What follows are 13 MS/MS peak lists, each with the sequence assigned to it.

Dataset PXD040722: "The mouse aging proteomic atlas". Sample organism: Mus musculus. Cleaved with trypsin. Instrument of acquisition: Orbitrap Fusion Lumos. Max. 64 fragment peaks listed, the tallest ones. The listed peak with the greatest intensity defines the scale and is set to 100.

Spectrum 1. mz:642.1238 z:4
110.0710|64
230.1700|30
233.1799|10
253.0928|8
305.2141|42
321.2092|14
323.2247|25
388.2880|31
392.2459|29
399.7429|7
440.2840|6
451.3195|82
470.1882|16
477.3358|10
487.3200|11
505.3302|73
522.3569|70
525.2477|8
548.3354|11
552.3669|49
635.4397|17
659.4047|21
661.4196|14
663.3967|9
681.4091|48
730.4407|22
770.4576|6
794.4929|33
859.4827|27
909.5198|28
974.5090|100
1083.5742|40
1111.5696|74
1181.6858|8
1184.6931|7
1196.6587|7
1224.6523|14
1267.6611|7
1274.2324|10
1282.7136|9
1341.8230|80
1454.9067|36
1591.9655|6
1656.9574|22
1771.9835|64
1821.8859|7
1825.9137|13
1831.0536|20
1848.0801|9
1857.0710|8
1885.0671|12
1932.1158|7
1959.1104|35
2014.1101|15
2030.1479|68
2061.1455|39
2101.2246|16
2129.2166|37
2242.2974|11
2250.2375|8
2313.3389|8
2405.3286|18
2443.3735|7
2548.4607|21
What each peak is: y1 +K(+304.21) at 451.3195, y2 +T at 552.3669, y3 +E at 681.4091, y4 +L at 794.4929, y5 +D at 909.5198, y6 +K(+304.21) at 1341.8230, y7 +I at 1454.9067, y8 +H at 1591.9655, y13 at 2061.1455, b1 +(+304.21)-S at 392.2459, b2 +L at 505.3302, b4 +PG at 659.4047, b5 +A at 730.4407, b6 +E at 859.4827, b7 +D at 974.5090, b8 +H at 1111.5696, b9 +I at 1224.6523, b10 +K(+304.21) at 1656.9574, b11 +D at 1771.9835, b12 +L at 1885.0671, b13 +E at 2014.1101, y3-H2O at 663.3967, b2-H2O at 487.3200, a2 at 477.3358, a8 at 1083.5742, a9 at 1196.6587, a12 at 1857.0710, int. DH at 253.0928, int. PGAED at 470.1882, int. K(+304.21)D at 548.3354, int. IK(+304.21)D at 661.4196, imm(H) at 110.0710, whole tag at 305.2141
Assignment: (+304.21)-SLPGAEDHIK(+304.21)DLETK(+304.21) (prob. 0.99)

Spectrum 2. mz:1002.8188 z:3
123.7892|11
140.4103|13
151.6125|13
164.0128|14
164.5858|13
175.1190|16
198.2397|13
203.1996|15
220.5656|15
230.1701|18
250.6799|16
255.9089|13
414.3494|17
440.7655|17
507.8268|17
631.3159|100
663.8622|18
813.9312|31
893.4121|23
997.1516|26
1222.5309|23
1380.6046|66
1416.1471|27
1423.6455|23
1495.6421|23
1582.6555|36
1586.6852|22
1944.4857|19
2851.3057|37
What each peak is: y1 +R at 175.1190, y6 at 631.3159, y13 at 1222.5309, y15 +SA at 1380.6046, y16 +D at 1495.6421, y17 +S at 1582.6555, b5 at 893.4121, b9^2 at 813.9312, prec-NH3^3 at 997.1516
Assignment: (+304.21)-TENEDK(+304.21)VSDSASASSGSDQGPSSR (prob. 0.90)

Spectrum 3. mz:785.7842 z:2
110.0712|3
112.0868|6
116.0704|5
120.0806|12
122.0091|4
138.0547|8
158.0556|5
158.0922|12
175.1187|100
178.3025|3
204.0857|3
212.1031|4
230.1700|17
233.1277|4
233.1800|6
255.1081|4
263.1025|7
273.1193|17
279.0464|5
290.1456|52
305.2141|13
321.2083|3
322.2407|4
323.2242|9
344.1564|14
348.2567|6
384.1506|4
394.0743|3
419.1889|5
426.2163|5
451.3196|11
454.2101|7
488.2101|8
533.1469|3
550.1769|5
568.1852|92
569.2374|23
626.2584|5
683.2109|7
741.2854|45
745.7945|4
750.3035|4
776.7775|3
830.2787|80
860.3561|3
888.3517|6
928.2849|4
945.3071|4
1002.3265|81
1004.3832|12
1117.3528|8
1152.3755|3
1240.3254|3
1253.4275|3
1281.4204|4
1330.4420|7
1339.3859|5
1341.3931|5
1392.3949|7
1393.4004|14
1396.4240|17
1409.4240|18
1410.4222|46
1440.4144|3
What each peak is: y1 +R at 175.1187, y2 +D at 290.1456, y3 +E at 419.1889, y4 +C[+45.9877] at 568.1852, y5 +D at 683.2109, y6 +F at 830.2787, y7 +D at 945.3071, y8 +G at 1002.3265, y9 +D at 1117.3528, b1 +[+304.2071]-C[+45.9877] at 454.2101, b2 +D at 569.2374, b3 +G at 626.2584, b4 +D at 741.2854, b5 +F at 888.3517, b7 +DC[+45.9877] at 1152.3755, b8 +E at 1281.4204, y1-NH3 at 158.0922, y2-NH3 at 273.1193, y4-H2O at 550.1769, y7-NH3 at 928.2849, a1 at 426.2163, a5 at 860.3561, a8 at 1253.4275, prec-H2O^2 at 776.7775, int. DF at 263.1025, int. C[+45.9877]E at 279.0464, int. DC[+45.9877]E at 394.0743, imm(R-NH3) at 112.0868, imm(F) at 120.0806, whole tag at 305.2141
Assignment: [+304.2071]-C[+45.9877]DGDFDC[+45.9877]EDR (prob. 0.90)

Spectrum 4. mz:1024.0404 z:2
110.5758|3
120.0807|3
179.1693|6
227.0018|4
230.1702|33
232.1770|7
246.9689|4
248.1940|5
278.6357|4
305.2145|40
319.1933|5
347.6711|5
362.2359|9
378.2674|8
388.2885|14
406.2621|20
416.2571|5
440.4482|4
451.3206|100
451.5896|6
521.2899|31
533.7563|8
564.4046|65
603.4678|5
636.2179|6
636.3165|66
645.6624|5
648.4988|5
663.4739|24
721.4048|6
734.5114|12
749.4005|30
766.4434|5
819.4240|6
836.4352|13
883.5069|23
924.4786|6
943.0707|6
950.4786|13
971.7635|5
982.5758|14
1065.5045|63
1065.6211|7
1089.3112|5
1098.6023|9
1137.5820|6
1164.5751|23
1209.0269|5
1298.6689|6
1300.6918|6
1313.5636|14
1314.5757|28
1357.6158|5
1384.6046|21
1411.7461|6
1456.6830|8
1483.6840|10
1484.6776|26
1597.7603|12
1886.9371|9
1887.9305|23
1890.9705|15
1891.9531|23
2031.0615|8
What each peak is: y1 +K[+304.2071] at 451.3206, y2 +L at 564.4046, y3 +V at 663.4739, y4 +A at 734.5114, y5 +C[+45.9877] at 883.5069, y6 +V at 982.5758, y9 +SND at 1298.6689, b1 +[+304.2071]-T at 406.2621, b2 +D at 521.2899, b3 +D at 636.3165, b4 +L at 749.4005, b5 +S at 836.4352, b6 +N at 950.4786, b7 +D at 1065.5045, b8 +V at 1164.5751, b9 +C[+45.9877] at 1313.5636, b10 +A at 1384.6046, b11 +V at 1483.6840, a1 at 378.2674, a4 at 721.4048, whole tag at 305.2145
Assignment: [+304.2071]-TDDLSNDVC[+45.9877]AVLK[+304.2071] (prob. 0.90)

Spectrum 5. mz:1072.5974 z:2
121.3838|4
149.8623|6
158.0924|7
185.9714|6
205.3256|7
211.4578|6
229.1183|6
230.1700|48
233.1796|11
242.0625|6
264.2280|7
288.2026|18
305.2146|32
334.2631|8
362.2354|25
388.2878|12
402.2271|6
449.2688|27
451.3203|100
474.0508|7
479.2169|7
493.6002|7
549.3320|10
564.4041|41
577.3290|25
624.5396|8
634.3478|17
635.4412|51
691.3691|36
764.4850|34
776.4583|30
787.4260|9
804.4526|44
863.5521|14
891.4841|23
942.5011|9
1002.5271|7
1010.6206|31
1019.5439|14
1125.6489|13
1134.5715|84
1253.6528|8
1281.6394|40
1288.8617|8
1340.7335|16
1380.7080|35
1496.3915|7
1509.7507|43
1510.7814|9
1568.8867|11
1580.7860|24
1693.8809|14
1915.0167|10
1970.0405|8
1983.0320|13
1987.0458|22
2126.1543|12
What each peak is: y1 +K(+304.21) at 451.3203, y2 +L at 564.4041, y3 +A at 635.4412, y4 +E at 764.4850, y5 +V at 863.5521, y6 +F at 1010.6206, y7 +D at 1125.6489, y9 +SQ at 1340.7335, b1 +(+304.21)-G at 362.2354, b2 +S at 449.2688, b3 +Q at 577.3290, b4 +G at 634.3478, b5 +G at 691.3691, b6 +L at 804.4526, b7 +S at 891.4841, b8 +Q at 1019.5439, b9 +D at 1134.5715, b10 +F at 1281.6394, b11 +V at 1380.7080, b12 +E at 1509.7507, b13 +A at 1580.7860, b14 +L at 1693.8809, b6-NH3 at 787.4260, b8-NH3 at 1002.5271, a3 at 549.3320, a6 at 776.4583, a10 at 1253.6528, int. VE at 229.1183, whole tag at 305.2146
Assignment: (+304.21)-GSQGGLSQDFVEALK(+304.21) (prob. 0.99)

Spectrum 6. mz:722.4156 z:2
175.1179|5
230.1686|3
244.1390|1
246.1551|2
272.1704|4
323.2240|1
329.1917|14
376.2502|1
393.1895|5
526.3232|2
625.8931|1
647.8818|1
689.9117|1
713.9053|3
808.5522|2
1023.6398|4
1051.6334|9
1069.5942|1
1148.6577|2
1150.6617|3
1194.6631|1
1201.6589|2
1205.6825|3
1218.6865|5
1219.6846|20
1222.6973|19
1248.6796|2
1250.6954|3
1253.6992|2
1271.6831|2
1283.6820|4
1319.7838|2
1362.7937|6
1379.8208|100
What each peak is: y1 +R at 175.1179, y2 +A at 246.1551, y3 +M(+15.99) at 393.1895, b1 +(+304.21)-A at 376.2502, b2 +K(+304.21) at 808.5522, b4 +QD at 1051.6334, b4^2 at 526.3232, y3-CH4SO at 329.1917, a4 at 1023.6398, prec-NH3^2 at 713.9053
Assignment: (+304.21)-AK(+304.21)QDM(+15.99)AR (prob. 0.90)

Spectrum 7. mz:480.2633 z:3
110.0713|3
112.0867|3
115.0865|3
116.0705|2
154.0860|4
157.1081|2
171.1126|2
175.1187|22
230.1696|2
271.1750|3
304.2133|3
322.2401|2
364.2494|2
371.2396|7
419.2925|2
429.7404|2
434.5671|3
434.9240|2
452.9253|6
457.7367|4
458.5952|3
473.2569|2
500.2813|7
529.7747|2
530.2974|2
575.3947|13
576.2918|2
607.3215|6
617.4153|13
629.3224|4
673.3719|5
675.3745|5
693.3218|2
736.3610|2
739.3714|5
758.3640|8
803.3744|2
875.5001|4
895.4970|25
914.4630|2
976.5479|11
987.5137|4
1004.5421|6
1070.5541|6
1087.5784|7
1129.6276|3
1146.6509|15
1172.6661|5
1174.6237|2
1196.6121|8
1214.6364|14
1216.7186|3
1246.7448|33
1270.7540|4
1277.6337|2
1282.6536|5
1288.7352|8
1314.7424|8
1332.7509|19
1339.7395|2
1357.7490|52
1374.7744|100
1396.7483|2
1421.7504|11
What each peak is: y1 +R at 175.1187, y5 at 693.3218, b2 +(+304.21)-RR at 617.4153, b4 +EE at 875.5001, b5 +E at 1004.5421, b6^2 +M(+15.99) at 576.2918, y1-H2O at 157.1081, y2-NH3 at 271.1750, y3-CH4SO at 371.2396, y4-CH4SO at 500.2813, y5-CH4SO at 629.3224, y6-CH4SO at 758.3640, y7-CH4SO at 914.4630, b4-NH3^2 at 429.7404, b5-NH3 at 987.5137, b6-CH4SO at 1087.5784, a5 at 976.5479, imm(R-NH3) at 112.0867
Assignment: (+304.21)-RREEEM(+15.99)IR (prob. 0.90)

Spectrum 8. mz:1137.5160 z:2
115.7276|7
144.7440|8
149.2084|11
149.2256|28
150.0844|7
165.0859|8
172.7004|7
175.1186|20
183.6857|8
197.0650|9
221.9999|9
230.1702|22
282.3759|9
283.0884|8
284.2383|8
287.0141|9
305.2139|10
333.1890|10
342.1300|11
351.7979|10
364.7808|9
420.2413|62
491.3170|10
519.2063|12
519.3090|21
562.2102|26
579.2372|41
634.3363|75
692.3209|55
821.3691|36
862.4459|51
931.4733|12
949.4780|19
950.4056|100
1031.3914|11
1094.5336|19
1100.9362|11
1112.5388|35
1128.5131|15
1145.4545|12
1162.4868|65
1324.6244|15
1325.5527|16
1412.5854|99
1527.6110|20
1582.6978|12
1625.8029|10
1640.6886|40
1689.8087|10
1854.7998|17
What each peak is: y1 +R at 175.1186, y3 +SA at 333.1890, y5 +PC[+45.9877] at 579.2372, y6 +L at 692.3209, y7 +E at 821.3691, y8 +E at 950.4056, y10 +PD at 1162.4868, y11 +Y at 1325.5527, y12 +S at 1412.5854, y13 +D at 1527.6110, y14 +I at 1640.6886, y16 +VD at 1854.7998, b1 +[+304.2071]-D at 420.2413, b2 +V at 519.3090, b3 +D at 634.3363, b5 +ID at 862.4459, b6 +S at 949.4780, b7 +Y at 1112.5388, b9 +PD at 1324.6244, b11 +EE at 1582.6978, y5-NH3 at 562.2102, y10-NH3 at 1145.4545, b6-H2O at 931.4733, b7-H2O at 1094.5336, a2 at 491.3170, prec-H2O^2 at 1128.5131, int. PDE at 342.1300, whole tag at 305.2139
Assignment: [+304.2071]-DVDIDSYPDEELPC[+45.9877]SAR (prob. 0.90)

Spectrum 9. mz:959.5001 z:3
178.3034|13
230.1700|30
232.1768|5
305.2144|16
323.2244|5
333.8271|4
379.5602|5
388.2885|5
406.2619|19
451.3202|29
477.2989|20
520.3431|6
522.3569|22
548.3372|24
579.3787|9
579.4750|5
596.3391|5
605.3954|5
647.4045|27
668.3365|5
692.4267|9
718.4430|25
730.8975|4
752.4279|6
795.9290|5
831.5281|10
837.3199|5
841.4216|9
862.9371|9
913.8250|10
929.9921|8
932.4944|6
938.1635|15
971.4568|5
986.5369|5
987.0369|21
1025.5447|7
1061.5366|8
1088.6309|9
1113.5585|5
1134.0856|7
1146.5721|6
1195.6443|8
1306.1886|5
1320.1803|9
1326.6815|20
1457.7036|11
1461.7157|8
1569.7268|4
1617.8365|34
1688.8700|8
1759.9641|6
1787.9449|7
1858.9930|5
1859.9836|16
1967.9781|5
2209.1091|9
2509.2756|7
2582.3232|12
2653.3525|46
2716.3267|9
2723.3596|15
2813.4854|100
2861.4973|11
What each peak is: y1 +K[+304.2071] at 451.3202, y2 +A at 522.3569, b1 +[+304.2071]-T at 406.2619, b2 +A at 477.2989, b3 +A at 548.3372, b4 +V at 647.4045, b5 +A at 718.4430, b6 +L at 831.5281, b8 +QE at 1088.6309, b12 at 1617.8365, b13 +A at 1688.8700, b14 +V at 1787.9449, b15 +A at 1858.9930, b15^2 at 929.9921, b16^2 +L at 986.5369, y3-CH4SO at 605.3954, y4-CH4SO at 692.4267, y5-CH4SO at 841.4216, y7-CH4SO at 1025.5447, y9-CH4SO at 1195.6443, a3 at 520.3431, prec-CH4SO^3 at 938.1635, whole tag at 305.2144
Assignment: [+304.2071]-TAAVALQEEREDAVALC[+45.9877]SM[+15.9949]AK[+304.2071] (prob. 0.90)

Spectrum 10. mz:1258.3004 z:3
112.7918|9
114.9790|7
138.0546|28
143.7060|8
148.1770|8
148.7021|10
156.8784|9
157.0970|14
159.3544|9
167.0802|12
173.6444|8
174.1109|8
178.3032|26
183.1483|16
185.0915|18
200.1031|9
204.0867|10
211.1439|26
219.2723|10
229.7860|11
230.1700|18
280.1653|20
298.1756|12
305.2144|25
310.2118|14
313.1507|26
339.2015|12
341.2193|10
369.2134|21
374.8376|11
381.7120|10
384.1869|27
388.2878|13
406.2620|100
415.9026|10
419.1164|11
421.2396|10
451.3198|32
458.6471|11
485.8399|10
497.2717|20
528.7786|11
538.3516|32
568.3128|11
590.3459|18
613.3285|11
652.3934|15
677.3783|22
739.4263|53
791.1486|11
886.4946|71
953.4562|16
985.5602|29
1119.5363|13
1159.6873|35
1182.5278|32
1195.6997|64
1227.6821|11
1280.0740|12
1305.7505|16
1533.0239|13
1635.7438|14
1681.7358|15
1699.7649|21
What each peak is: y1 +K(+304.21) at 451.3198, y2 +S at 538.3516, y3 +N at 652.3934, y4 +S at 739.4263, y5 +F at 886.4946, y6 +V at 985.5602, y8 +PL at 1195.6997, b1 +(+304.21)-T at 406.2620, b3 +PS at 590.3459, b4 +S at 677.3783, b6 +M(+15.99)E at 953.4562, b8 +ND at 1182.5278, y9-H2O at 1305.7505, int. PS-CO at 157.0970, int. PS-H2O at 167.0802, int. PL-CO at 183.1483, int. PS at 185.0915, int. QA at 200.1031, int. PL at 211.1439, int. PSL-H2O at 280.1653, int. PSL at 298.1756, int. PLV at 310.2118, int. PSQ at 313.1507, int. QPL at 339.2015, int. APSL at 369.2134, int. PSQA at 384.1869, int. PSLAQ at 497.2717, whole tag at 305.2144
Assignment: (+304.21)-TPSSM(+15.99)ENDSSNLDPSQAPSLAQPLVFSNSK(+304.21) (prob. 0.90)

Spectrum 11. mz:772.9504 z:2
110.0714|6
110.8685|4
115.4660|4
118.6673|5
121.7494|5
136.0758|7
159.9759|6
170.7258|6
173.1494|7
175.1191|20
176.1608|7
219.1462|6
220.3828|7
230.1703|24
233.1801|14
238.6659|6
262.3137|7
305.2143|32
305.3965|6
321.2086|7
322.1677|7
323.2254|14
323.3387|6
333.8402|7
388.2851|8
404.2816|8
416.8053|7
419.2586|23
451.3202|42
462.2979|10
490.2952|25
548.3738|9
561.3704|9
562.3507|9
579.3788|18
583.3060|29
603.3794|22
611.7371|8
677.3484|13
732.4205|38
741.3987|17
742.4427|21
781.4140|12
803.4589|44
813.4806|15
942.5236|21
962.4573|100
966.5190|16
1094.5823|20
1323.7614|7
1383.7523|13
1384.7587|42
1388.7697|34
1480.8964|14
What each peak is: y1 +K(+304.21) at 451.3202, y2 +Q at 579.3788, y3 +Y at 742.4427, y4 +A at 813.4806, y5 +E at 942.5236, b1 +(+304.21)-N at 419.2586, b2 +A at 490.2952, b3 +L at 603.3794, b4 +E at 732.4205, b5 +A at 803.4589, b6 +Y at 966.5190, b7 +Q at 1094.5823, y2-H2O at 561.3704, y2-NH3 at 562.3507, a2 at 462.2979, imm(Y) at 136.0758, whole tag at 305.2143
Assignment: (+304.21)-NALEAYQK(+304.21) (prob. 0.99)

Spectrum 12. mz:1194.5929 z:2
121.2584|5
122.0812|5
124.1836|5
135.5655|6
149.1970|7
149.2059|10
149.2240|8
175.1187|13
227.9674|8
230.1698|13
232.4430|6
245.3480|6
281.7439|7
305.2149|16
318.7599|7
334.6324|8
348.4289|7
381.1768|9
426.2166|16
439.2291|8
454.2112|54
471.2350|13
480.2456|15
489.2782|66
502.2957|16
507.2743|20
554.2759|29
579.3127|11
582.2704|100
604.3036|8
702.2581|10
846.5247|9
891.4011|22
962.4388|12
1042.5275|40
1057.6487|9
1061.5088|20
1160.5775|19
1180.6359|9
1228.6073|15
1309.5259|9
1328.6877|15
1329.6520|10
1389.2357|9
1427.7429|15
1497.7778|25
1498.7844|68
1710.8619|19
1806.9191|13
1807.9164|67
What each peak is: y1 +R at 175.1187, y4 +QVS at 489.2782, y5 +D at 604.3036, y9 at 1042.5275, y10 +W at 1228.6073, y13 +AVV at 1497.7778, y16 +PPD at 1806.9191, b1 +[+304.2071]-C[+45.9877] at 454.2112, b2 +Q at 582.2704, b5 +PPD at 891.4011, b6 +A at 962.4388, b7 +V at 1061.5088, b8 +V at 1160.5775, a1 at 426.2166, a2 at 554.2759, int. PPDA at 381.1768, int. PQNV at 439.2291, int. PPDAV at 480.2456, int. PPDAVV at 579.3127, whole tag at 305.2149
Assignment: [+304.2071]-C[+45.9877]QPPDAVVWPQNVDQVSR (prob. 0.90)

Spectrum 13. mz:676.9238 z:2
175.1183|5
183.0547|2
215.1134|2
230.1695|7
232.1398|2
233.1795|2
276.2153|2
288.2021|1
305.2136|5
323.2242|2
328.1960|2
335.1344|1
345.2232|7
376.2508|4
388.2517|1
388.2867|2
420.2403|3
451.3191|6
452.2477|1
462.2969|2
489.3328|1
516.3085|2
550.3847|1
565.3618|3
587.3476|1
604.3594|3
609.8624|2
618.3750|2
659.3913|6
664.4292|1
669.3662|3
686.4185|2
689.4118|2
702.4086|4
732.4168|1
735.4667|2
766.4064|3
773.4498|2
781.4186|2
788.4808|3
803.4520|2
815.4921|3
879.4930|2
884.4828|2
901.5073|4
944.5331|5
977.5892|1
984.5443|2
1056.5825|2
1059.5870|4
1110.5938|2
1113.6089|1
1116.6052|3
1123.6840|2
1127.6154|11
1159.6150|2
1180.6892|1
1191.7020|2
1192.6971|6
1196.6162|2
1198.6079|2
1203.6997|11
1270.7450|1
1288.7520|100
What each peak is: y1 +K(+304.21) at 451.3191, y2 +N at 565.3618, y3 +V at 664.4292, y4 +A at 735.4667, y6 +LE at 977.5892, b1 +(+304.21)-A at 376.2508, b2 +L at 489.3328, b3 +E at 618.3750, b4 +A at 689.4118, b5 +V at 788.4808, whole tag at 305.2136
Assignment: (+304.21)-ALEAVNK(+304.21) (prob. 0.90)